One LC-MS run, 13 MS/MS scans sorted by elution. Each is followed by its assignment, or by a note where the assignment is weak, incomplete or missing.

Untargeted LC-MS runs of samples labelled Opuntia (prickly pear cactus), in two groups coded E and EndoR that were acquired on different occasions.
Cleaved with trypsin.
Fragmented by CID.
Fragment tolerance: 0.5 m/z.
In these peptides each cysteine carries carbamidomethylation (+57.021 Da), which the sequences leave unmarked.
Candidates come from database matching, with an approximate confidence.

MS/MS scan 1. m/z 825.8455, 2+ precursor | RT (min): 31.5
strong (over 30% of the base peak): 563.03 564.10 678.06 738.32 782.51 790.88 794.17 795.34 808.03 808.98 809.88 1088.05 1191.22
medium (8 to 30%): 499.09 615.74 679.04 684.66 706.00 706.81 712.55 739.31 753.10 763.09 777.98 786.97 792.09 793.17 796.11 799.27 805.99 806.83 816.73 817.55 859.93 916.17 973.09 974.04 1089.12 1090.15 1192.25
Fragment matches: 563.03 y5; 678.06 y6; 790.88 y7; 859.93 b7; 973.09 b8; 1088.05 b9; 816.73 precursor-H2O++; 564.10 y5 isotope; 679.04 y6 isotope; 974.04 b8 isotope; 1089.12 b9 isotope
Proposed peptide: VEEDEEELDPSM[+15.9949]GR
Confidence: about even, 60%
Next best: none of these [about even, 40%]

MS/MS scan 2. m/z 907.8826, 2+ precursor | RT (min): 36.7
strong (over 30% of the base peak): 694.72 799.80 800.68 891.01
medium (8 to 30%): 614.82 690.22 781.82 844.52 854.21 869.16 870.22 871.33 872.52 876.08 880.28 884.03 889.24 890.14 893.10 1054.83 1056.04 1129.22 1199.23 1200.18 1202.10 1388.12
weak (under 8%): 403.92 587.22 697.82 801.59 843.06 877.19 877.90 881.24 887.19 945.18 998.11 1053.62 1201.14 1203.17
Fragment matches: 694.72 y11++; 799.80 y13++
Proposed peptide: ESPIWM[+15.9949]DSSTTEQCK
Confidence: highly likely, 90%
Mods: oxidation on M6
Elemental formula: C74H115N19O30S2
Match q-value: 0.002

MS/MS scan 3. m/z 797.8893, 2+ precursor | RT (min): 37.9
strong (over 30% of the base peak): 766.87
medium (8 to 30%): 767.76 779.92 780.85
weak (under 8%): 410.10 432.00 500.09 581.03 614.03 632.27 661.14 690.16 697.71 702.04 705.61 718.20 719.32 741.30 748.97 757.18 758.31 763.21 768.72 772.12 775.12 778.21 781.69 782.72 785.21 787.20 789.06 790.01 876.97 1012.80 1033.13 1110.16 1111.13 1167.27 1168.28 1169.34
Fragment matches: 432.00 y4; 661.14 y6; 775.12 y7; 1167.27 y11; 632.27 b7; 757.18 y7-H2O; 410.10 b5-H2O; 614.03 b7-H2O; 1168.28 y11 isotope
Proposed peptide: GTVAVGFSTNDNGEVK
Confidence: highly likely, 90%
Mods: none
Elemental formula: C67H107N19O26
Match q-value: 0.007

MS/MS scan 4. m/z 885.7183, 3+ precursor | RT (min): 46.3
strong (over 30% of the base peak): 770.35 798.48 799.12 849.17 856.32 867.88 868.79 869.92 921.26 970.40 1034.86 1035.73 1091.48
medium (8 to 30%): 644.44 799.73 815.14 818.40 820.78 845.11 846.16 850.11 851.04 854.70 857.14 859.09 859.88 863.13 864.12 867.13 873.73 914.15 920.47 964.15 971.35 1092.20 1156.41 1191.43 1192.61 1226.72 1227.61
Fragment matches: 770.35 y13++; 799.12 y14++; 856.32 y15++; 921.26 y16++; 970.40 y17++; 1034.86 y18++; 1091.48 y19++; 1156.41 y20++; 1191.43 y21++; 815.14 b16++; 1226.72 b22++
Proposed peptide: AMAAEIEVEDGPNDEGEM[+15.9949]FM[+15.9949]RPGK
Confidence: highly likely, 90%
Mods: oxidation on M18 and oxidation on M20
Elemental formula: C109H171N29O42S3
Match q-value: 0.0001

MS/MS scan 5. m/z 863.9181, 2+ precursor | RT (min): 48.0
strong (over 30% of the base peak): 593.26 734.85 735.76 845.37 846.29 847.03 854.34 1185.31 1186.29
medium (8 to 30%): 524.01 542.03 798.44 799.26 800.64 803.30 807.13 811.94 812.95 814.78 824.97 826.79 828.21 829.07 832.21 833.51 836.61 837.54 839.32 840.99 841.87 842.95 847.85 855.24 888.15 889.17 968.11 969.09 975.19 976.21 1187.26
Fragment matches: 888.15 y8; 975.19 y9; 1185.31 y11; 593.26 y11++; 734.85 y14++; 542.03 b5; 839.32 b8; 524.01 b5-H2O; 889.17 y8 isotope; 976.21 y9 isotope; 1186.29 y11 isotope
Proposed peptide: EEPDAPLSPAM[+15.9949]DAVIR
Confidence: highly likely, 90%
Mods: oxidation on M11
Elemental formula: C73H119N19O27S
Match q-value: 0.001

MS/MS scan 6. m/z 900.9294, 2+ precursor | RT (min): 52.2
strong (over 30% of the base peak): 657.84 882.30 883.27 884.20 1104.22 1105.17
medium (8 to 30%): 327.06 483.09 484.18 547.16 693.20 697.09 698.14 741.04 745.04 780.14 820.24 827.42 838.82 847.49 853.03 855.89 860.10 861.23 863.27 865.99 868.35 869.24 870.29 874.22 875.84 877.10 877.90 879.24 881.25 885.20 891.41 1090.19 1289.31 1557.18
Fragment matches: 693.20 y7; 780.14 y8; 881.25 y9; 863.27 y9-H2O
Proposed peptide: NDIAVIMYTSGSTGM[+15.9949]PK
Confidence: about even, 60%
Next best: none of these [about even, 40%]

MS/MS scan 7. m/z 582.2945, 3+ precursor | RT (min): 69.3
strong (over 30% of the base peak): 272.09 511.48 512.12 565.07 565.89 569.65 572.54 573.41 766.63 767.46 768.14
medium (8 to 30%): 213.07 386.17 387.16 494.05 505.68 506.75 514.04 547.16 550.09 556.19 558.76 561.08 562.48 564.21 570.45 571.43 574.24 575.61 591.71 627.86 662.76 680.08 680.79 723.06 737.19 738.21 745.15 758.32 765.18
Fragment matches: 272.09 y2; 386.17 y3; 514.04 y4; 511.48 y8++; 766.63 y14++; 213.07 b2; 494.05 b5; 565.07 b6; 680.08 b13++; 737.19 b14++; 547.16 y9++ or b6-H2O
Proposed peptide: VLPALASAMDDFQNPR
Confidence: highly likely, 95%
Next best: VLPALAAAM[+15.9949]DDFQNPR [less likely, 5%]
The fragments do not clearly separate these candidates.
Mods: none
Elemental formula: C76H121N21O24S
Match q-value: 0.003

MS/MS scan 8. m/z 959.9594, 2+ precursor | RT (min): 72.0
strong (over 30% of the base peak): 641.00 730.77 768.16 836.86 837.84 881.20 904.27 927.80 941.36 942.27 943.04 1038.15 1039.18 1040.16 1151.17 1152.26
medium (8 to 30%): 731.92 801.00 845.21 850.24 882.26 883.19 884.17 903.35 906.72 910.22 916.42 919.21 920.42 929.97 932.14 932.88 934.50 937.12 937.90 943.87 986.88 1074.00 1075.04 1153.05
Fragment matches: 884.17 y7; 941.36 y8; 1038.15 y9; 1151.17 y10; 730.77 y13++; 836.86 y15++; 768.16 b7; 881.20 b8; 882.26 b8 isotope; 1039.18 y9 isotope; 1152.26 y10 isotope
Proposed peptide: DMPDPLVLPGCM[+15.9949]PLYGK
Confidence: highly likely, 90%
Mods: oxidation on M12
Elemental formula: C85H135N19O25S3
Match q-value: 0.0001

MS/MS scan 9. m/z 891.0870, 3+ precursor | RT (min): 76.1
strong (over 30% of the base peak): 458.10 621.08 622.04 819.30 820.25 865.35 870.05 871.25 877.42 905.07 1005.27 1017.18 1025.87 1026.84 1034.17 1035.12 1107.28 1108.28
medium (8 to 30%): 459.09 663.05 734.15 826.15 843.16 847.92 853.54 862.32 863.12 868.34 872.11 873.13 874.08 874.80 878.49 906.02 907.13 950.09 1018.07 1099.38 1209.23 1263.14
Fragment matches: 458.10 y4; 621.08 y5; 734.15 y6; 950.09 y8; 819.30 y15++; 1005.27 y18++; 663.05 b6; 1034.17 b9; 826.15 b15++; 1025.87 b19++; 1107.28 b20++; 1263.14 b23++; 874.80 y16-H2O++; 905.07 b8 or b17++; 459.09 y4 isotope; 622.04 y5 isotope; 1035.12 b9 isotope
Proposed peptide: GDQTNFEIEPSFGVEASELYPDVK
Confidence: highly likely, 90%
Mods: none
Elemental formula: C119H175N27O43
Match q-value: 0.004

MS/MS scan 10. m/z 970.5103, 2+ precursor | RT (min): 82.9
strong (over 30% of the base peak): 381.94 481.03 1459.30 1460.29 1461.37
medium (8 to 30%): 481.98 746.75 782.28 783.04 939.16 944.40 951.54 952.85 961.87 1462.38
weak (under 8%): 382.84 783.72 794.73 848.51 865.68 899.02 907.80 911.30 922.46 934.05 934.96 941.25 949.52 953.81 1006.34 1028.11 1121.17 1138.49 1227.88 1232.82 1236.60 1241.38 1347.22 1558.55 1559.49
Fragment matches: 1006.34 y10; 1459.30 y14; 1558.55 y15; 848.51 y16++; 899.02 y17++; 381.94 b3; 481.03 b4; 382.84 b3 isotope; 481.98 b4 isotope; 1460.29 y14 isotope; 1559.49 y15 isotope
Proposed peptide: [+42.0106]-TTHVPLQDFLATAVDAAK
Confidence: highly likely, 90%
Mods: acetylation on the N-terminus
Elemental formula: C87H138N22O28
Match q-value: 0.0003

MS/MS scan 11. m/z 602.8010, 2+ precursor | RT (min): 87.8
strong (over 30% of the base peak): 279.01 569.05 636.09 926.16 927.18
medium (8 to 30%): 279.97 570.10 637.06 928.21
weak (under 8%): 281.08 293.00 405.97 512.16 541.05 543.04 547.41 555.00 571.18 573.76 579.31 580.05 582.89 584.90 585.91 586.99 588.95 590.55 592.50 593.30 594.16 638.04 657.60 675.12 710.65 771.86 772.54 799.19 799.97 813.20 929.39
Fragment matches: 279.01 y2; 636.09 y5; 799.19 y6; 293.00 b2; 405.97 b3; 569.05 b4; 813.20 b6; 926.16 b7; 541.05 a4; 570.10 b4 isotope; 637.06 y5 isotope; 927.18 b7 isotope
Proposed peptide: YELYPFLM[+15.9949]I
Confidence: highly likely, 90%
Mods: oxidation on M8
Elemental formula: C60H85N9O15S
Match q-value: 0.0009

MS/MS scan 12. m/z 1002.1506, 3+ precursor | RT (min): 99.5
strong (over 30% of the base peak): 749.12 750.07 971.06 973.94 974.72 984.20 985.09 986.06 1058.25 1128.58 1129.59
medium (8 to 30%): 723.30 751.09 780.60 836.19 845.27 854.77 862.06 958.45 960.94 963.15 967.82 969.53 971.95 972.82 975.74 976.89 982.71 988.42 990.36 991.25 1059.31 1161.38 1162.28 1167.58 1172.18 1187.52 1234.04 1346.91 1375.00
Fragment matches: 749.12 y6; 862.06 y7; 1058.25 y9; 1187.52 y10; 780.60 y13++; 723.30 b13++; 973.94 b17++; 1128.58 b20++; 836.19 b15-H2O++; 845.27 b15++ or y7-NH3; 750.07 y6 isotope; 1059.31 y9 isotope
Proposed peptide: TLCEDGDPMDVLVLMQEPVIPGCFLR
Confidence: highly likely, 90%
Mods: only the fixed ones
Elemental formula: C130H210N32O41S4
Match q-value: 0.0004

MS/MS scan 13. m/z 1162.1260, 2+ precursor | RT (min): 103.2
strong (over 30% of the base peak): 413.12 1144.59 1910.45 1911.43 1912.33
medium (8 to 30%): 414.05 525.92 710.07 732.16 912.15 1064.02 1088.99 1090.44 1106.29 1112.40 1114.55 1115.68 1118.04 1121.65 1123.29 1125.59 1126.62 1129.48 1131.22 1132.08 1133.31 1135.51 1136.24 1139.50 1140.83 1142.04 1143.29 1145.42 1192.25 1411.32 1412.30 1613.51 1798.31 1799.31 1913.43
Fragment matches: 413.12 y4; 525.92 y5; 710.07 y7; 1411.32 y14; 912.15 b9; 1132.08 b11; 1613.51 b16; 414.05 y4 isotope; 1412.30 y14 isotope
Proposed peptide: LLVDDGEAVGYGDPLVAILPPLS
Confidence: about even, 60%
Next best: none of these [about even, 40%]